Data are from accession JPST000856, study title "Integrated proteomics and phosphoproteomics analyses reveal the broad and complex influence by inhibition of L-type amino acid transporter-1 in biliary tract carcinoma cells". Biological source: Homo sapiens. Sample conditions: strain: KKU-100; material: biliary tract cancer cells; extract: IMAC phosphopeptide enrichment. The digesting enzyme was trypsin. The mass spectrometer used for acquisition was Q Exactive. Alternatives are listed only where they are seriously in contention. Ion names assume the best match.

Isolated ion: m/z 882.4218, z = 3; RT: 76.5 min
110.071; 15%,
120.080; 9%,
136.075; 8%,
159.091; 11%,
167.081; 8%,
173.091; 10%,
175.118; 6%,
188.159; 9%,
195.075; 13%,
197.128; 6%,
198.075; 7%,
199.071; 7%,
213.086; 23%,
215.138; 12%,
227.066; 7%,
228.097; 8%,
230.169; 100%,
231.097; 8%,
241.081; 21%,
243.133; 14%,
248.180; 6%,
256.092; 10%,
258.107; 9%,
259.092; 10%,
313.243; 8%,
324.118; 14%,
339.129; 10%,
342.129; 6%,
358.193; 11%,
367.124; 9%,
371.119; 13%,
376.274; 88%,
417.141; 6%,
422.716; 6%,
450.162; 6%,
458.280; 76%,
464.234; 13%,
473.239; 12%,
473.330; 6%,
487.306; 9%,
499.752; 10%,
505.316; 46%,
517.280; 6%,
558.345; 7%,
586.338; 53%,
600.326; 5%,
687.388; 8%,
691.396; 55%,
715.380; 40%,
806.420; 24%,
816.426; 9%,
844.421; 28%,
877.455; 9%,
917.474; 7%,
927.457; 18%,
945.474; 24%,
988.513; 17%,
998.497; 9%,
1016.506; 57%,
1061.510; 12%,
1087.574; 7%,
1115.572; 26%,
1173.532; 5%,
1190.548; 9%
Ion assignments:
ion	m/z
Imm-F	120.080
Imm-W	159.091
y1	175.118
cleaved tag	230.169
a3	487.306
a4	558.345
b4	586.338
a5	687.388
b5	715.380
a6	816.426
b6	844.421
a7	917.474
b7-H2O	927.457
b7	945.474
Candidates: {"(+229.16)-VGEAQ(+0.98)ETTEEFNREMFWRR": 0.85}
Explained intensity: 29%
Backbone bonds with an ion: 5 of 18
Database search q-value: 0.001
Source protein: Cyclin-D1-binding protein 1 (CCNDBP1, O95273)
Position in protein: 37-55
Species: Homo sapiens
Order not shown by the fragments: V1-A4, T8-R18